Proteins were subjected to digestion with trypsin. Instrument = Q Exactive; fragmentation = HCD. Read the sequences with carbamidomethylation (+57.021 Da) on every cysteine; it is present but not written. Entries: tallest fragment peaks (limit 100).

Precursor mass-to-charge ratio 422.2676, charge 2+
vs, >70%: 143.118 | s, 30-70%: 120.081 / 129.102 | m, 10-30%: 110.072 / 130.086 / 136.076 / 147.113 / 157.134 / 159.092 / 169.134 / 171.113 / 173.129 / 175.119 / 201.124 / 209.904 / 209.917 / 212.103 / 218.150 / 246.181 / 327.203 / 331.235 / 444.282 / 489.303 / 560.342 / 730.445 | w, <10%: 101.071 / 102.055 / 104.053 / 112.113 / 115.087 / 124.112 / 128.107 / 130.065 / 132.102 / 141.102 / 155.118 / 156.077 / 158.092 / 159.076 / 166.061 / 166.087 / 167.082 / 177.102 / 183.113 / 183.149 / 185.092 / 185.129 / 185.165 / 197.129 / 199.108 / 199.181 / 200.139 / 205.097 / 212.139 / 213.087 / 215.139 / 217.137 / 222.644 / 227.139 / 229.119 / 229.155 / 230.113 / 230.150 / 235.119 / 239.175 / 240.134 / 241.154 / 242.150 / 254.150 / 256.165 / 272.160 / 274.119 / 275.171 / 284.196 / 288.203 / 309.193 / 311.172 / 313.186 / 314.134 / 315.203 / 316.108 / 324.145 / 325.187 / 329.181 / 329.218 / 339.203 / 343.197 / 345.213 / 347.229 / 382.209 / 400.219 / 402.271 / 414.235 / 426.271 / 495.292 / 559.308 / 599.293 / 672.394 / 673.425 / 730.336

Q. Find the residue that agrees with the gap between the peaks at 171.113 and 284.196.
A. The spacing comes out at 113.083. That corresponds to leucine or isoleucine (L/I), residue mass 113.084.

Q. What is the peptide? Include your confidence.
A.
* LGLASALAK, probability 99%

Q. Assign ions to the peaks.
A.
y1-H2O: 129.10
y1-NH3: 130.09
a2: 143.12
y1: 147.11
b2: 171.11
y2-H2O: 200.14
y2-NH3: 201.12
int ASA-H2O: 212.10
y2: 218.15
int ASA: 230.11
int GLA: 242.15
int ALA: 256.17
y6-NH3(2+): 272.16
b3: 284.20
int GLAS: 329.18
y3: 331.24
int LASA: 343.20
y4: 402.27
y5: 489.30
b6-H2O: 495.29
y6: 560.34
y7: 673.43
y8: 730.45

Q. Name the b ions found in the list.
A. b2 and b3.